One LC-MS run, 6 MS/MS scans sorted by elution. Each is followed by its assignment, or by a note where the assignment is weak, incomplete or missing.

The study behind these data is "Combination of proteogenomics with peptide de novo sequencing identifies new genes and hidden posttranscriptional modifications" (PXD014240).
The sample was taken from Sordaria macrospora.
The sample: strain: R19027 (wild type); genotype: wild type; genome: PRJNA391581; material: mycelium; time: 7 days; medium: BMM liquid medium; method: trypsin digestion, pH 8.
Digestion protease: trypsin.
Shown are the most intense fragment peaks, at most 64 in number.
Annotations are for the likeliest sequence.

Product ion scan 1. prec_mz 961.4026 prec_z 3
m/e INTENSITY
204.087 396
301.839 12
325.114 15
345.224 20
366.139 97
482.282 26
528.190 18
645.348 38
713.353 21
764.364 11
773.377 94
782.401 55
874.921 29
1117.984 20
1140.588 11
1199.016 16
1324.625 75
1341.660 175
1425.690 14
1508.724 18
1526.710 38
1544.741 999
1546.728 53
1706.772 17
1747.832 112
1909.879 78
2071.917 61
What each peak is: {"y3 +GLR": 345.224, "y4 +H": 482.282, "y5 +Y": 645.348, "y6 +H": 782.401, "y10": 1140.588, "oxonium HexNAc": 204.087, "oxonium HexHexNAc": 366.139, "oxonium Hex2HexNAc": 528.190, "Y0": 1341.660, "Y1": 1544.741, "Y2": 1747.832, "Y3": 1909.879, "Y4": 2071.917}
Rank 1: SN(HexNAc2Hex7)GTSIHYHGLR [high]
Formula: C115H184N22O63
Calculated monoisotopic mass: 2881.1871 Da
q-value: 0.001
Species: Sordaria macrospora

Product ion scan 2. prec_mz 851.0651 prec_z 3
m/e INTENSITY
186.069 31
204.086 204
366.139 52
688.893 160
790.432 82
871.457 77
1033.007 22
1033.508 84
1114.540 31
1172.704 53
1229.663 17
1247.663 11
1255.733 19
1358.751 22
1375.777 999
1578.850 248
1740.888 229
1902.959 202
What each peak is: none made
Rank 1: no peptide assigned

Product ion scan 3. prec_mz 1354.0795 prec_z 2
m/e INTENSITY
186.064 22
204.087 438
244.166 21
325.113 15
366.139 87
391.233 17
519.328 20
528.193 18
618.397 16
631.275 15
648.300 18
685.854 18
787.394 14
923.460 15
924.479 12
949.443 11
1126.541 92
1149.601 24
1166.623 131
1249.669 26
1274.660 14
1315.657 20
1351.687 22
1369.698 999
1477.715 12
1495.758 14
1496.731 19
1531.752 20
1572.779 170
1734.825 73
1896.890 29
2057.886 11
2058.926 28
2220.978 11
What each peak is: {"y2 +PK": 244.166, "y3 +F": 391.233, "y4 +K": 519.328, "y5 +V": 618.397, "b6": 648.300, "b8 +KF": 923.460, "b6-NH3": 631.275, "oxonium HexNAc": 204.087, "oxonium HexHexNAc": 366.139, "oxonium Hex2HexNAc": 528.193, "Y0": 1166.623, "Y1": 1369.698, "Y2": 1572.779, "Y3": 1734.825, "Y4": 1896.890, "Y5": 2058.926}
Rank 1: GN(HexNAc2Hex7)FTEVKFPK [high]
Formula: C113H179N15O60
Calculated monoisotopic mass: 2706.1417 Da
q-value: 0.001
Species: Sordaria macrospora

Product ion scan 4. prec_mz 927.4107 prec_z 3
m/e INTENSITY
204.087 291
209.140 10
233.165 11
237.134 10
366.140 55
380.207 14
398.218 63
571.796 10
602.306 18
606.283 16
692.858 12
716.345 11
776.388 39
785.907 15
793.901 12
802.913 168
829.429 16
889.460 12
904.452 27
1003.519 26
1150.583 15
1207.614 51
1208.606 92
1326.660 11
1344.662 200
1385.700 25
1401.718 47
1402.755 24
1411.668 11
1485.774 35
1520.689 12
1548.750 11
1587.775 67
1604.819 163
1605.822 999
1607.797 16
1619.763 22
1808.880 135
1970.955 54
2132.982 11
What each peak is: {"b3 +FIH": 398.218, "b5 +GF": 602.306, "b6 +N": 716.345, "b7 +L": 829.429, "b3-H2O": 380.207, "a2": 233.165, "oxonium HexNAc": 204.087, "oxonium HexHexNAc": 366.140, "Y1^2+": 802.913, "Y2^2+": 904.452, "Y0": 1401.718, "Y1": 1604.819}
Rank 1: FIHGFNLGLGGN(HexNAc2Hex6)R [high]
Formula: C116H182N22O56
Calculated monoisotopic mass: 2779.2070 Da
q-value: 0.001
Species: Sordaria macrospora

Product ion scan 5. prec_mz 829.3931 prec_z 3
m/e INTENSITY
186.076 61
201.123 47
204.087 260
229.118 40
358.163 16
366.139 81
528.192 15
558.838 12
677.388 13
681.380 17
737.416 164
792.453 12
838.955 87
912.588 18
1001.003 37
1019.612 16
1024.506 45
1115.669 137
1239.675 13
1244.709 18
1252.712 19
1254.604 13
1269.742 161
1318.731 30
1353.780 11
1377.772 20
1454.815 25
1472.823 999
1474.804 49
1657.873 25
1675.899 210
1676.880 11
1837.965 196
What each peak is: {"y8": 912.588, "b2 +DL": 229.118, "b3 +E": 358.163, "b6 +PLL": 681.380, "b7-NH3": 792.453, "a2": 201.123, "oxonium HexNAc-H2O": 186.076, "oxonium HexNAc": 204.087, "oxonium HexHexNAc": 366.139, "oxonium Hex2HexNAc": 528.192, "Y0": 1269.742, "Y1": 1472.823, "Y2": 1675.899, "Y3": 1837.965}
Rank 1: DLEPLLKN(HexNAc2Hex5)LSK [high]
Formula: C103H176N16O53
Calculated monoisotopic mass: 2485.1569 Da
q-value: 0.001
Species: Sordaria macrospora

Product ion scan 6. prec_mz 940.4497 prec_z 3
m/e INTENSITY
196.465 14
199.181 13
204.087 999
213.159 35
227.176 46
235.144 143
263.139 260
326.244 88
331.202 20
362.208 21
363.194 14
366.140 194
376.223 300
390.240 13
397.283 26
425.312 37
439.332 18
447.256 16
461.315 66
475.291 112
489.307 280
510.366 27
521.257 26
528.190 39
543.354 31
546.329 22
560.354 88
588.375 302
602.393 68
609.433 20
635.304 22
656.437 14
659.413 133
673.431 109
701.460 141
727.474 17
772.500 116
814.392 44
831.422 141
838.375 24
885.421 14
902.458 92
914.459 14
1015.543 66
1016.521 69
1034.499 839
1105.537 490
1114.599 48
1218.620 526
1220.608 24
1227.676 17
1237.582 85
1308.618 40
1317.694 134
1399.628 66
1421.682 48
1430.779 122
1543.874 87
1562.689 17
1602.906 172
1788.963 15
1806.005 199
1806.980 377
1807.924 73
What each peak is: {"y5": 521.257, "y6 +N": 635.304, "y8 +PV": 831.422, "y9 +A": 902.458, "y10 +L": 1015.543, "b2 +YV": 263.139, "b3 +I": 376.223, "b4 +L": 489.307, "b5 +V": 588.375, "b6 +L": 701.460, "b7 +A": 772.500, "y8-NH3": 814.392, "a2": 235.144, "a4": 461.315, "oxonium HexNAc": 204.087, "oxonium HexHexNAc": 366.140, "oxonium Hex2HexNAc": 528.190, "Y0": 1602.906, "Y1": 1806.005, "internal IL-CO": 199.181, "internal VI": 213.159, "internal IL": 227.176, "internal VIL": 326.244, "internal LVLA": 397.283, "internal VILV": 425.312, "internal ILVL": 439.332}
Rank 1: YVILVLAPVN(HexNAc2Hex5)GTSEK [high]
Formula: C120H199N19O57
Calculated monoisotopic mass: 2818.3257 Da
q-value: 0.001
Species: Sordaria macrospora